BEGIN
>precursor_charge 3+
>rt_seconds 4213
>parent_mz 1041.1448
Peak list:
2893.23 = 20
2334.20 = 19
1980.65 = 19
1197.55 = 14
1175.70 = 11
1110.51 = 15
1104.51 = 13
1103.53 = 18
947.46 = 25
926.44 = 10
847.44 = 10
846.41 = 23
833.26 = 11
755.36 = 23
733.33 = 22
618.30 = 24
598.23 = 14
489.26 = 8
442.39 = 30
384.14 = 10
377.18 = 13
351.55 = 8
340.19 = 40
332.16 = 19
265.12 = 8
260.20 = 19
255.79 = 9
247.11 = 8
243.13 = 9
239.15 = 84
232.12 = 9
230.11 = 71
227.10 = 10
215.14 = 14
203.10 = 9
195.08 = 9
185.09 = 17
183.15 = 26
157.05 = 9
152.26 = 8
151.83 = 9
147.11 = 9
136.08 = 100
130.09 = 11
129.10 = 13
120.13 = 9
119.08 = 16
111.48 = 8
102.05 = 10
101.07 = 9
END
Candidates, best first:
* TTFPIESPNGDMTLEYQSYTLDENDIK (90%)
Mods: none
Molecular formula: C136H205N31O51S
Precursor error: +0.1 ppm
Share of listed intensity explained: 41%
Bonds covered: 10 of 26
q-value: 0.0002
Source protein: DNA-directed RNA polymerase subunit beta (rpoB, A0AA87NM94)
Peak identities: 101.07: immonium Q; 102.05: immonium E; 129.10: y1-H2O; 130.09: y1-NH3; 136.08: immonium Y; 147.11: y1; 185.09: b2-H2O; 203.10: b2; 260.20: y2; 332.16: b3-H2O; 340.19: int PIE; 489.26: y4; 618.30: y5; 733.33: y6; 846.41: y7; 947.46: y8; 1110.51: y9; 1197.55: y10

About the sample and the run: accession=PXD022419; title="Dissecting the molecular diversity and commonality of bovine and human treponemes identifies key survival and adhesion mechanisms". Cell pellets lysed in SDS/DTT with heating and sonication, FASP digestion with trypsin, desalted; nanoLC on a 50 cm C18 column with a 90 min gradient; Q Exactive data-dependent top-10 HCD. Recorded for this sample: material: cell pellet. The proteins had been digested by trypsin. The spectra were recorded on Q Exactive.